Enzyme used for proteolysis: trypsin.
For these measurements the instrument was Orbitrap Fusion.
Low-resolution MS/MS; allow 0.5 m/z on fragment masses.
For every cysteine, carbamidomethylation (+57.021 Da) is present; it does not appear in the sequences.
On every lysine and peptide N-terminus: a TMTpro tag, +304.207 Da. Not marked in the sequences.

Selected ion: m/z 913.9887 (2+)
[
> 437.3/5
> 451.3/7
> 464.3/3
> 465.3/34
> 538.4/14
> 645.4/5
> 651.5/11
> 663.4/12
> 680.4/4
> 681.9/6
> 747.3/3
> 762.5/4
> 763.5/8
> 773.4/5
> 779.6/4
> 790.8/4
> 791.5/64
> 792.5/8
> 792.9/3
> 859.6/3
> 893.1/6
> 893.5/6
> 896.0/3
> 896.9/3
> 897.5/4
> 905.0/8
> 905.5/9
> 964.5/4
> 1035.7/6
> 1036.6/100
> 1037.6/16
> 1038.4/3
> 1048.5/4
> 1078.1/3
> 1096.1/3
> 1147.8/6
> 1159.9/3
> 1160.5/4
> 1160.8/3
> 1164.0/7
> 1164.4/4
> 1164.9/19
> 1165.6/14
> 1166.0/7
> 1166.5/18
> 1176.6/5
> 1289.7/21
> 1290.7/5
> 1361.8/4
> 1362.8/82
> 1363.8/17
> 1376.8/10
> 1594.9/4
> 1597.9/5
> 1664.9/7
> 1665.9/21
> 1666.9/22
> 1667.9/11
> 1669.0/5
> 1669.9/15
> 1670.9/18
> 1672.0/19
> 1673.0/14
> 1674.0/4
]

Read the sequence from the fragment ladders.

Neutral mass 1825.963 Da (precursor m/z 913.9887, 2+).

y series, read from the C-terminus, starting from water plus a proton (19.018):
y1 451.3: +432.3 = K(+304.21)
y2 538.4: +87.1 = S
y3 651.5: +113.1 = L/I
y4 779.6: +128.1 = Q
y6 1036.6: +257.0 = a mass that would fit A + W, or C(+57.02) + P, or E + Q, or R + T
y7 1164.9: +128.3 = Q
y9 1362.8: +197.9 = a mass that would fit P + T, or V + V
MH+ - last y ion: 464.2 = C(+57.02) with the terminal +304.21

Stepping through the b ions from the N-terminus, beginning from a proton (1.007):
b1 465.3: +464.3 = C(+57.02) with the terminal +304.21
b3 663.4: +198.1 = a mass that would fit P + T, or V + V
b4 791.5: +128.1 = Q
b6 1048.5: +257.0 = a mass that would fit A + W, or C(+57.02) + P, or E + Q, or R + T
b7 1176.6: +128.1 = Q
b8 1289.7: +113.1 = L/I
b9 1376.8: +87.1 = S
From the last b ion to the whole peptide (MH+, less water): 432.2 = K(+304.21)

Partial sequence: C<198.1>Q<257.0>QLSK. Read L as L or I.

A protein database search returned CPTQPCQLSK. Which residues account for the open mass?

198.1 = PT (calculated 198.100)
257.0 = PC[Carbamidomethyl] (calculated 257.083)
Peptide mass: 1825.968 Da (calculated).

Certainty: 99%
Peak annotations: [(451.3, "y1"), (538.4, "y2"), (651.5, "y3"), (779.6, "y4"), (1036.6, "y6"), (1164.9, "y7"), (1362.8, "y9"), (681.9, "y9(2+)"), (465.3, "b1"), (663.4, "b3"), (791.5, "b4"), (1048.5, "b6"), (1176.6, "b7"), (1289.7, "b8"), (1376.8, "b9"), (762.5, "y4-NH3"), (645.4, "b3-H2O"), (773.4, "b4-H2O"), (437.3, "a1"), (763.5, "a4"), (905.0, "prec-H2O(2+)"), (792.5, "b4+i"), (1037.6, "y6+i"), (1290.7, "b8+i"), (1363.8, "y9+i")]